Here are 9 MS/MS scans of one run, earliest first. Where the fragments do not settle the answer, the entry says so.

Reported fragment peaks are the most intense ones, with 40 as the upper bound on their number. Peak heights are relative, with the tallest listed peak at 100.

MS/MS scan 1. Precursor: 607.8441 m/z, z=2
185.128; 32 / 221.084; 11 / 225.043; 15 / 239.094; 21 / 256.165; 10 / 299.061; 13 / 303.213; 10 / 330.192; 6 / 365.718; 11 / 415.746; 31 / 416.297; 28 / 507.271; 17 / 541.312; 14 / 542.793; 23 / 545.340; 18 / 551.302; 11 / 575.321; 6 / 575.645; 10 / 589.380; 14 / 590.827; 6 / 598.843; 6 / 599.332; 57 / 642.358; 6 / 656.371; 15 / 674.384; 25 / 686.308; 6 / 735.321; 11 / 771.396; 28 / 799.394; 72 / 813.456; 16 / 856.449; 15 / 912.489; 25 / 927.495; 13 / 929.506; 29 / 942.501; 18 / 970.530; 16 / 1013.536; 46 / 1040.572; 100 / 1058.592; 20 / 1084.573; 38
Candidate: IAAEREELKR
Estimated probability: 0.50
Other contenders: IAAEREEIKR, 0.50
Matched peaks, assuming the first: 303.213 = y2 +KR, 416.297 = y3 +L, 545.340 = y4 +E, 674.384 = y5 +E, 415.746 = y6^2 +R, 551.302 = y9^2 +AAE, 185.128 = b2 +IA, 256.165 = b3 +A, 541.312 = b5 +ER, 799.394 = b7 +EE, 1040.572 = b9 +LK, 656.371 = y5-18, 813.456 = y6-17, 942.501 = y7-17, 1013.536 = y8-17, 507.271 = y8-17^2, 1084.573 = y9-17, 542.793 = y9-17^2, 771.396 = a7, 598.843 = parent-18^2, 599.332 = parent-17^2

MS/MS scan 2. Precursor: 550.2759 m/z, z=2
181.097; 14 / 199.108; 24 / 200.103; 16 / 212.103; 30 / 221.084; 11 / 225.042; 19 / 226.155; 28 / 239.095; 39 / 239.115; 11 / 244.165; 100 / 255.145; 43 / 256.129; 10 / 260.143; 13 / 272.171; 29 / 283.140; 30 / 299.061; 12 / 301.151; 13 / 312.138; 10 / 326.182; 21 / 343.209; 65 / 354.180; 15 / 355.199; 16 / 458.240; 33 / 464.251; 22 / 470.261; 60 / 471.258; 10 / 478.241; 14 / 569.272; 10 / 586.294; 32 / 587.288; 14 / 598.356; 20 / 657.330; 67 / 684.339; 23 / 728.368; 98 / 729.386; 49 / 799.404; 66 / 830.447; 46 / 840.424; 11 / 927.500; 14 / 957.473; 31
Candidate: AAGTAAAQDAPR
Estimated probability: 0.99
Other contenders: n/a
Mass error: -4.1 ppm; Protein's organism: Leishmania mexicana
Matched peaks: 272.171 = y2 +PR, 343.209 = y3 +A, 458.240 = y4 +D, 586.294 = y5 +Q, 657.330 = y6 +A, 728.368 = y7 +A, 799.404 = y8 +A, 957.473 = y10 +GT, 200.103 = b3 +AAG, 301.151 = b4 +T, 255.145 = y2-17, 326.182 = y3-17, 569.272 = y5-17, 283.140 = b4-18, 354.180 = b5-18

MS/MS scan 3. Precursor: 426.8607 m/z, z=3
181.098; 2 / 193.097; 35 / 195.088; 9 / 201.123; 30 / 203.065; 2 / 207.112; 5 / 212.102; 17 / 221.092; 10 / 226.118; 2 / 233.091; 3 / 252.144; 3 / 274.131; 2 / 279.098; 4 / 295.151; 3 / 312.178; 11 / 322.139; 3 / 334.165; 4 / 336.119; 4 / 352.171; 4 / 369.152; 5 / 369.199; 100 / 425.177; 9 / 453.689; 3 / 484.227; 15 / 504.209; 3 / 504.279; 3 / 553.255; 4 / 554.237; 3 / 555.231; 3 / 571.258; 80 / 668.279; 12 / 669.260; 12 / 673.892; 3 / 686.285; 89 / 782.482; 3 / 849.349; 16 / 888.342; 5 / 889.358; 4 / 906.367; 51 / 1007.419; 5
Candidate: TVATGYDSDGHR
Estimated probability: 0.99
Other contenders: n/a
Mass error: -2.6 ppm; Protein's organism: Leishmania mexicana
Matched peaks: 312.178 = y2 +HR, 369.199 = y3 +G, 484.227 = y4 +D, 571.258 = y5 +S, 686.285 = y6 +D, 849.349 = y7 +Y, 425.177 = y7^2, 906.367 = y8 +G, 453.689 = y8^2, 1007.419 = y9 +T, 504.209 = y9^2, 201.123 = b2 +TV, 295.151 = y2-17, 352.171 = y3-17, 554.237 = y5-17, 668.279 = y6-18, 669.260 = y6-17, 193.097 = internal GY-28, 195.088 = internal GH, 203.065 = internal DS, 221.092 = internal GY, 279.098 = internal YD, 322.139 = internal TGY, 336.119 = internal GYD

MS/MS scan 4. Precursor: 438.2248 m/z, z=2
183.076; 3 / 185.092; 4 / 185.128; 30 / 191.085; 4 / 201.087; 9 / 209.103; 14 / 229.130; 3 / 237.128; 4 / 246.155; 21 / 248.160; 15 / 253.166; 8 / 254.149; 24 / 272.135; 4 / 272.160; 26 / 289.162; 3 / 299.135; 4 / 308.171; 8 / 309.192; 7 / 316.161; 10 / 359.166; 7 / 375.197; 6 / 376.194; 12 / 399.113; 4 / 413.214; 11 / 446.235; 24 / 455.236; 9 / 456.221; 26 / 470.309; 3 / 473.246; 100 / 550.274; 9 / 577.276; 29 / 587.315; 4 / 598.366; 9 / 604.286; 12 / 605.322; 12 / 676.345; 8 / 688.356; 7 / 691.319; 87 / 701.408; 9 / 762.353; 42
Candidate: IASMPSGGR
Estimated probability: 0.99
Other contenders: n/a
Mass error: +2.2 ppm; Protein's organism: Leishmania mexicana
Matched peaks: 289.162 = y3 +GGR, 376.194 = y4 +S, 473.246 = y5 +P, 237.128 = y5^2, 604.286 = y6 +M, 691.319 = y7 +S, 762.353 = y8 +A, 185.128 = b2 +IA, 272.160 = b3 +S, 272.135 = y3-17, 359.166 = y4-17, 455.236 = y5-18, 456.221 = y5-17, 254.149 = b3-18, 185.092 = internal PS, 299.135 = internal PSGG
Probably co-isolated: EAVMAEAR (2+), giving 201.087 = b2, 246.155 = y2, 375.197 = y3, 446.235 = y4, 577.276 = y5, 676.345 = y6

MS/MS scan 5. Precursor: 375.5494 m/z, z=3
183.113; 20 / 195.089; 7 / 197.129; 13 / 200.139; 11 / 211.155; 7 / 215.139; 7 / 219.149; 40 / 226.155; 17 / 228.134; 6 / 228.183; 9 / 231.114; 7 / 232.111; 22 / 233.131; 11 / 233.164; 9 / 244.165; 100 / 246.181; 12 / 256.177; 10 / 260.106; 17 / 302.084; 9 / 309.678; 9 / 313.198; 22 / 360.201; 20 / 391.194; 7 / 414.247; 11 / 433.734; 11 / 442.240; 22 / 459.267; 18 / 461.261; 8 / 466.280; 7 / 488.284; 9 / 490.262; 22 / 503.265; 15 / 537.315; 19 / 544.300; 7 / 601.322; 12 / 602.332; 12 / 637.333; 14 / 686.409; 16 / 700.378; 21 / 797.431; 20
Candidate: VQVPYAYKR at M+1
Estimated probability: 0.85
Other contenders: other, 0.15
Matched peaks: 466.280 = y3 +YKR, 537.315 = y4 +A, 700.378 = y5 +Y, 797.431 = y6 +P, 228.134 = b2 +VQ, 200.139 = a2

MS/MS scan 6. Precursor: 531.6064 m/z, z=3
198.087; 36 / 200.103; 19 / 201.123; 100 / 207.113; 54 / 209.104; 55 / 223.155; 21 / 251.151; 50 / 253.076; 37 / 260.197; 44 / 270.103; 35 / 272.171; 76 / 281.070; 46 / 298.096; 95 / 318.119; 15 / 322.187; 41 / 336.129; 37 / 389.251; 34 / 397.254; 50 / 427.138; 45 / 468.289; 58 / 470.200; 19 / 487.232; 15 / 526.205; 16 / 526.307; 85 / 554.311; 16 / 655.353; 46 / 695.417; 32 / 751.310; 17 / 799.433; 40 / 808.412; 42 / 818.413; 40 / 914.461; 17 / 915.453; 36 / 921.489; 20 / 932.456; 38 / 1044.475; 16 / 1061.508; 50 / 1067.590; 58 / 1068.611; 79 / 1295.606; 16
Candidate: VEC(cam)HPGAFNIAHLK
Estimated probability: 0.90
Other contenders: n/a
Mass error: +2.8 ppm
Matched peaks: 260.197 = y2 +LK, 397.254 = y3 +H, 468.289 = y4 +A, 695.417 = y6 +NI, 1067.590 = y10, 526.205 = b4, 751.310 = b7 +PGA, 201.123 = a2, 322.187 = internal IAH, 427.138 = internal EC(cam)H
Probably co-isolated: VAQSFENYEHTLR (3+), giving 389.251 = y3, 526.307 = y4, 655.353 = y5, 818.413 = y6, 932.456 = y7

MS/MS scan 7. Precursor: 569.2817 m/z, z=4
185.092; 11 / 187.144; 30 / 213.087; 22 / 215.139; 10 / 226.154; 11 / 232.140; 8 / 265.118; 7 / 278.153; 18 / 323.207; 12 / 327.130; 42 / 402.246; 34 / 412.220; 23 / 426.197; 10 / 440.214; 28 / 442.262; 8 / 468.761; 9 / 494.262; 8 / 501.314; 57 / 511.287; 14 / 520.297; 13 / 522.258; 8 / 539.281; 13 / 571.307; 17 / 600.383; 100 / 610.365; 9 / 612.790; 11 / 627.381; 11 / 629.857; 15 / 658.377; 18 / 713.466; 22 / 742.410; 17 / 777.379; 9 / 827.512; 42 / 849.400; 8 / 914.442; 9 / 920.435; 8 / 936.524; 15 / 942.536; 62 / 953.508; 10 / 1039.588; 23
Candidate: KLEAEYDALQQAHQELEMK
Estimated probability: 0.90
Other contenders: n/a
Mass error: -0.9 ppm; Protein's organism: Leishmania mexicana
Matched peaks: 278.153 = y2 +MK, 777.379 = y6, 914.442 = y7 +H, 442.262 = b4, 571.307 = b5 +E, 849.400 = b7 +YD, 920.435 = b8 +A, 612.790 = y10-17^2
Probably co-isolated: VPDNIVVGLGR (2+), giving 232.140 = y2, 402.246 = y4, 426.197 = b4, 501.314 = y5, 539.281 = b5, 600.383 = y6, 713.466 = y7, 827.512 = y8, 942.536 = y9, 1039.588 = y10

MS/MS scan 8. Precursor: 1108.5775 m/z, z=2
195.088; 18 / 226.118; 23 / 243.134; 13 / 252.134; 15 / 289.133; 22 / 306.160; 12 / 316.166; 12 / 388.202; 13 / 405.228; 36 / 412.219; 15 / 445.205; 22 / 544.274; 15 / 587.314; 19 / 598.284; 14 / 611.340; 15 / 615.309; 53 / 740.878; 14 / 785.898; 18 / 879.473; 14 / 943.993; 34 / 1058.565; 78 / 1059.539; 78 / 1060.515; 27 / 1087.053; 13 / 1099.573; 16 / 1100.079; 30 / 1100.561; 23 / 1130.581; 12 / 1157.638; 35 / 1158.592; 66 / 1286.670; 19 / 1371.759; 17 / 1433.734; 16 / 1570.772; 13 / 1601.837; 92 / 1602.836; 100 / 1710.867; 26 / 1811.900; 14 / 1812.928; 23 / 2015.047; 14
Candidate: LSEERPAFEVPATAALEVMR
Estimated probability: 0.90
Other contenders: n/a
Mass error: +4.4 ppm; Protein's organism: Leishmania mexicana
Matched peaks: 306.160 = y2 +MR, 405.228 = y3 +V, 1058.565 = y10, 1157.638 = y11 +V, 1286.670 = y12 +E, 1433.734 = y13 +F, 1601.837 = y15 +PA, 879.473 = y16^2 +R, 943.993 = y17^2 +E, 615.309 = b5, 1811.900 = b17, 289.133 = y2-17, 388.202 = y3-17, 598.284 = b5-17, 740.878 = b14-18^2, 587.314 = a5, 1099.573 = parent-18^2, 243.134 = internal LE, 316.166 = internal PAF, 412.219 = internal PATAA, 445.205 = internal PAFE, 544.274 = internal PAFEV, 1100.079 = parent-18^2 isotope, 1602.836 = y15 isotope

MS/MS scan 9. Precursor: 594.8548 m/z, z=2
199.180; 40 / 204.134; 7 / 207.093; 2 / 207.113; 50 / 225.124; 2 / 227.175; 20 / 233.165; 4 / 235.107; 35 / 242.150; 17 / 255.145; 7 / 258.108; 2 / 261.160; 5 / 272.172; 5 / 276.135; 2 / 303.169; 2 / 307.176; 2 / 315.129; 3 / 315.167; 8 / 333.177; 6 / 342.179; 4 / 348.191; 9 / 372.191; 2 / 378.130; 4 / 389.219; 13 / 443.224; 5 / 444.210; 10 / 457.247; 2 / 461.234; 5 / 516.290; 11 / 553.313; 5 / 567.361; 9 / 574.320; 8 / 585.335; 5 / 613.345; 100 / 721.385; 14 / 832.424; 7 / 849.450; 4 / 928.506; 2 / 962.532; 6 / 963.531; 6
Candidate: LLLQFLQEGK
Estimated probability: 0.99
Other contenders: n/a
Mass error: +3.1 ppm; Protein's organism: Leishmania mexicana
Matched peaks: 204.134 = y2 +GK, 333.177 = y3 +E, 461.234 = y4 +Q, 574.320 = y5 +L, 721.385 = y6 +F, 849.450 = y7 +Q, 962.532 = y8 +L, 227.175 = b2 +LL, 315.167 = y3-18, 443.224 = y4-18, 444.210 = y4-17, 832.424 = y7-17, 199.180 = a2, 315.129 = internal QEG, 389.219 = internal LQF, 963.531 = y8 isotope

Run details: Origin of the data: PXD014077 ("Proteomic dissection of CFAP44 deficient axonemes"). Sampled organism(s): Leishmania mexicana MHOM/GT/2001/U1103. Sample conditions: strain: MHOM/GT/2001/U1103 Cas9 T7; material: flagellar skeletons (axonemes) of promastigotes; genotype: parental (Cas9 T7); extract: detergent- and salt-insoluble flagellar skeleton fraction. The proteins had been digested by trypsin. Precursors were fragmented using HCD; instrument: Q Exactive.